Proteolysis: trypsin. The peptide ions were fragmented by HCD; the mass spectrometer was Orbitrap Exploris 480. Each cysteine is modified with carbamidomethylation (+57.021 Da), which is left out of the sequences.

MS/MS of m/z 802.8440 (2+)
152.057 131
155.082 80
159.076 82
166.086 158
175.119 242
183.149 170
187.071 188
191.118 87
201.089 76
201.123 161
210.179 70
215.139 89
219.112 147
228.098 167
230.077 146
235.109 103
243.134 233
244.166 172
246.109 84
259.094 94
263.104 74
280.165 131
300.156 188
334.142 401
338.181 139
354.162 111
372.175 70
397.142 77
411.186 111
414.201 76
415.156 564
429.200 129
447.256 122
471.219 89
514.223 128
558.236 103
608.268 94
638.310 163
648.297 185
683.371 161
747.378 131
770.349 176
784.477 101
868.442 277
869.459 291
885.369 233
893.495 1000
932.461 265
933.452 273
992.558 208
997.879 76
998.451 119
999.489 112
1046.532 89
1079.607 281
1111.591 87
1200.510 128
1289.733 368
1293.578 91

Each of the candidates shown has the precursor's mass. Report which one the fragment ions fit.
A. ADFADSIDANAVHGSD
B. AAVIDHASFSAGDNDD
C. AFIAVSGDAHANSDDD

Choice A (ADFADSIDANAVHGSD).

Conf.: 0.99
Assigned peaks:
159.076	a_2
187.071	b_2
300.156	internal-IDA
334.142	b_3
397.142	y_4-H2O
414.201	internal-IDAN
415.156	y_4
514.223	y_5
770.349	y_8
885.369	y_9
998.451	y_10
1200.510	y_12